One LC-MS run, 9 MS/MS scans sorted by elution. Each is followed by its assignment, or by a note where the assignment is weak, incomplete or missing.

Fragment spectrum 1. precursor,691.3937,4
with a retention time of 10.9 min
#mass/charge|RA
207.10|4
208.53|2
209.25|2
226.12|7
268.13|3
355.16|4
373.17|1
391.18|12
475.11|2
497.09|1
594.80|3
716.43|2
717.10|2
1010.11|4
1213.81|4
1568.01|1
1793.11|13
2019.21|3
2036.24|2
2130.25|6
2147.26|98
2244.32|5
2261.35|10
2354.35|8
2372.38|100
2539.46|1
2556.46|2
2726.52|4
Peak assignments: {"2372.38": "b20", "2147.26": "b18", "1793.11": "b15", "391.18": "y4", "2354.35": "b20-H2O", "226.12": "PQ internal", "2130.25": "b18-NH3", "2244.32": "b19", "1010.11": "b17(2+)", "355.16": "EPQ internal", "207.10": "y2", "1213.81": "b10", "2019.21": "b17", "716.43": "b18(3+)", "2556.46": "b22", "2539.46": "b22-NH3", "373.17": "y4-H2O", "1568.01": "b13"}
Putative IDs:
#1 SKQKKKKTKKPKEPQPEQPQPSTS [fairly confident]
Chemical formula: C120H208N36O38; Protein match: ATP-dependent RNA helicase DDX24 (DDX24, Q9GZR7); Position in protein: 834-857; Precursor neutral mass: 2761.546 Da

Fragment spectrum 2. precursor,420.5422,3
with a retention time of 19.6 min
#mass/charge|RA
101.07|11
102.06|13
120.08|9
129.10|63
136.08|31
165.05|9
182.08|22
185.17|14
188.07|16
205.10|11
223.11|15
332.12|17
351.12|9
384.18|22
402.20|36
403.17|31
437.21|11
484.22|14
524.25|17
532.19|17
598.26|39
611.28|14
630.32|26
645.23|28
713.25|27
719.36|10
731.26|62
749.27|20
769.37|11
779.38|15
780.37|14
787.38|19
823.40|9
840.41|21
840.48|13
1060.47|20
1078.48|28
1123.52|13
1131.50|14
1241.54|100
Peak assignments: {"136.08": "immonium Y", "524.25": "y4", "611.28": "y5", "437.21": "y3", "719.36": "b6-NH3", "823.40": "b7", "120.08": "immonium F"}
Putative IDs:
#1 KRYSNSSDRF [fairly confident]
Chemical formula: C53H82N18O18; Protein match: Zinc finger protein GLIS2 (GLIS2, Q9BZE0); Position in protein: 272-281; Precursor neutral mass: 1258.605 Da

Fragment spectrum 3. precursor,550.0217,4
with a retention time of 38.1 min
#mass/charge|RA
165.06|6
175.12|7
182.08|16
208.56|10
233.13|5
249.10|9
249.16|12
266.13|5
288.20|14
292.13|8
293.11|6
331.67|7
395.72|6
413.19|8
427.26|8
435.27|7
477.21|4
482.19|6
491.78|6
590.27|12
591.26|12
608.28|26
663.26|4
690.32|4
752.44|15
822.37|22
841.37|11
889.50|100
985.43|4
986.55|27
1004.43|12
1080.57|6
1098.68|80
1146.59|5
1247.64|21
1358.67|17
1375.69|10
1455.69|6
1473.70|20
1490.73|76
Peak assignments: {"1490.73": "y14", "608.28": "b5", "822.37": "b7", "1247.64": "y12", "1473.70": "y14-NH3", "1358.67": "y13-NH3", "590.27": "b5-H2O", "591.26": "b5-NH3", "1375.69": "y13", "249.10": "b2-NH3", "266.13": "b2", "1146.59": "y11", "690.32": "b6-NH3", "477.21": "b4-NH3"}
Putative IDs:
#1 QHLDNVDQTGPKAWKGSTTN [fairly confident]
Chemical formula: C93H145N29O33; Protein match: Ribosomal RNA-processing protein 8 (RRP8, O43159); Position in protein: 146-165; Precursor neutral mass: 2196.058 Da

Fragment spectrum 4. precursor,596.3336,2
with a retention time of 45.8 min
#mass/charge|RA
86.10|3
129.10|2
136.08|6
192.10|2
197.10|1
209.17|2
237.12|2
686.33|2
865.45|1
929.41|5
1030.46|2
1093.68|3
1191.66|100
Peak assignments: {"1191.66": "precursor", "136.08": "immonium Y", "86.10": "immonium L/I", "865.45": "y8", "197.10": "b2-NH3"}
Putative IDs:
#1 GRLGSYVINGR [tentative]
Precursor neutral mass: 1190.653 Da

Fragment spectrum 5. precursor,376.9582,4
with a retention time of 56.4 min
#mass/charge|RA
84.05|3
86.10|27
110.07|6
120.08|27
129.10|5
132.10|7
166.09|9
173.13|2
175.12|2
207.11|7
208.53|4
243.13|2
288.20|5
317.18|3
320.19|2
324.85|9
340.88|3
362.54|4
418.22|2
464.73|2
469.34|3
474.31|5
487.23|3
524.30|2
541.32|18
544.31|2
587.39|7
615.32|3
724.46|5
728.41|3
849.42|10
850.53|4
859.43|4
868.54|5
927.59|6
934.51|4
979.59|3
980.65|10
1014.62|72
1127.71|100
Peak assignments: {"86.10": "immonium L/I", "110.07": "immonium H", "288.20": "y2", "859.43": "b6", "84.05": "immonium E-H2O", "544.31": "b4", "464.73": "b7-H2O(2+)", "175.12": "y1"}
Putative IDs:
#1 HRIHWESASLLR [fairly confident]
Chemical formula: C67H105N23O17; Protein match: Complement C3 (C3, P01024); Position in protein: 1309-1320; Precursor neutral mass: 1503.804 Da

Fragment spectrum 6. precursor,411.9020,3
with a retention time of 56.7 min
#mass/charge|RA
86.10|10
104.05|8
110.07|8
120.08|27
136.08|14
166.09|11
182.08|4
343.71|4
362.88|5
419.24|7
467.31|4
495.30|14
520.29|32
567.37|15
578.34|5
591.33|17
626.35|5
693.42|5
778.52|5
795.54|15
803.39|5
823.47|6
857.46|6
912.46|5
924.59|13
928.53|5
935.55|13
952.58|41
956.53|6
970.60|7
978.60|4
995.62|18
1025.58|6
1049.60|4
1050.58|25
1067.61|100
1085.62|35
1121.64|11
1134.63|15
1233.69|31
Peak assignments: {"1067.61": "b9-NH3", "520.29": "y4", "1233.69": "precursor", "591.33": "y5", "495.30": "b4-NH3", "86.10": "immonium L/I", "104.05": "immonium M", "419.24": "y3", "626.35": "b5-NH3", "928.53": "b8"}
Putative IDs:
#1 KRLNMATLRM [fairly confident]
Chemical formula: C51H96N18O13S2; Protein match: ATP-dependent RNA helicase A (DHX9, Q08211); Position in protein: 943-952; Precursor neutral mass: 1232.684 Da

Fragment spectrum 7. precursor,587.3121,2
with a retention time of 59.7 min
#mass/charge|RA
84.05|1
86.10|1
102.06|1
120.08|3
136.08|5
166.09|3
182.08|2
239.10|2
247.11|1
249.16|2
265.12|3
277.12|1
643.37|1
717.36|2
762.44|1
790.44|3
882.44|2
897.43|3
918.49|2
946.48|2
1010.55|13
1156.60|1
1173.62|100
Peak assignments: {"1173.62": "precursor", "136.08": "immonium Y", "120.08": "immonium F", "790.44": "b6-NH3", "918.49": "b7-NH3", "182.08": "y1", "239.10": "y2", "946.48": "y7", "643.37": "b5-NH3", "86.10": "immonium L/I", "84.05": "immonium Q-NH3"}
Putative IDs:
#1 ARLRYFQGY [fairly confident]
Chemical formula: C55H80N16O13; Protein match: Leukotriene C4 synthase (LTC4S, Q16873); Position in protein: 89-97; Precursor neutral mass: 1172.610 Da

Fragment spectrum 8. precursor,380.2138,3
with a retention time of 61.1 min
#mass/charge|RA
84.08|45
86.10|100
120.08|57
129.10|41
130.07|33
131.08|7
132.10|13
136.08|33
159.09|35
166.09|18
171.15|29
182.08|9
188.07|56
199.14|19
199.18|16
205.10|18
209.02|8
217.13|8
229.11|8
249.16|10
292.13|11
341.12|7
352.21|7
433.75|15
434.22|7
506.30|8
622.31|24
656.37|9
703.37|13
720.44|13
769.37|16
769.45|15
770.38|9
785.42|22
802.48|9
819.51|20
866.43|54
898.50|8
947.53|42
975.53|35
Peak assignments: {"86.10": "immonium L/I", "84.08": "immonium K-NH3", "159.09": "immonium W", "136.08": "immonium Y", "205.10": "y1", "292.13": "y2"}
Putative IDs:
#1 KYTKNIVSW [fairly confident]
Chemical formula: C54H83N13O14; Protein match: Rho GTPase-activating protein 29 (ARHGAP29, Q52LW3); Position in protein: 217-225; Precursor neutral mass: 1137.620 Da

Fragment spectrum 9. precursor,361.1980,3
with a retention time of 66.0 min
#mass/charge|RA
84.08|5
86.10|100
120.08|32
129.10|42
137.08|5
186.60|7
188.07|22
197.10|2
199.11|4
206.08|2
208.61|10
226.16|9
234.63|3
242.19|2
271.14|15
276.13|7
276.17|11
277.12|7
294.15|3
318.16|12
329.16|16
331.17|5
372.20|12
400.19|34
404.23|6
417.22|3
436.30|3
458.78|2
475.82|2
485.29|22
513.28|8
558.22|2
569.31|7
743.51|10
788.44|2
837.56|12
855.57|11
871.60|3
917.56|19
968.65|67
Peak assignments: {"86.10": "immonium L/I", "400.19": "b4", "120.08": "immonium F", "329.16": "b3", "372.20": "a4", "513.28": "b5", "277.12": "y2-NH3", "276.13": "y2-H2O", "569.31": "y4", "404.23": "y3-H2O", "84.08": "immonium K-NH3", "294.15": "y2", "788.44": "b7", "197.10": "b2-NH3"}
Putative IDs:
#1 GRDAIFKQF [confident]
Chemical formula: C50H76N14O13; Protein match: Pterin-4-alpha-carbinolamine dehydratase (PCBD1, P61457); Position in protein: 30-38; Precursor neutral mass: 1080.572 Da

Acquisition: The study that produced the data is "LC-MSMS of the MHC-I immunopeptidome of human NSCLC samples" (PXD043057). The sample originates from Homo sapiens. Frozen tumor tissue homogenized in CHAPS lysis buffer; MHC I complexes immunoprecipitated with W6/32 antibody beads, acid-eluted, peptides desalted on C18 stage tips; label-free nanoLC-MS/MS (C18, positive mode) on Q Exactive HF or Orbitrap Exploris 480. Enzyme: none (no digestion step).